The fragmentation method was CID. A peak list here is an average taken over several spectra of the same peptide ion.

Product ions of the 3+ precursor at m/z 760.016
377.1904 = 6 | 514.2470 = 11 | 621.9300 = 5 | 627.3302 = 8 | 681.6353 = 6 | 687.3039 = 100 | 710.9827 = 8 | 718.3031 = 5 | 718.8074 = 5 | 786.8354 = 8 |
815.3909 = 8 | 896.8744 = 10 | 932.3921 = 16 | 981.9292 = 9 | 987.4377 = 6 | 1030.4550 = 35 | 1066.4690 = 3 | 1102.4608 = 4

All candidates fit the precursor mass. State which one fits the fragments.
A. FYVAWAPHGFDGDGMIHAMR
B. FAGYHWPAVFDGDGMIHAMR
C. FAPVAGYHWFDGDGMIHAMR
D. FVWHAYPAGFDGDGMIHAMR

It's C: FAPVAGYHWFDGDGMIHAMR. The number of matched b and y ions is 6 for A, 7 for B, 12 for C and 6 for D.

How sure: 99%
Interpreted peaks: 377.1904 [y3], 514.2470 [y4], 627.3302 [y5], 815.3909 [y7], 987.4377 [y9], 1102.4608 [y10], 718.3031 [y12++], 786.8354 [y13++], 896.8744 [y15++], 932.3921 [y16++], 981.9292 [y17++], 1030.4550 [y18++], 687.3039 [y18+++], 710.9827 [y19+++], 718.8074 [y12++ M+1]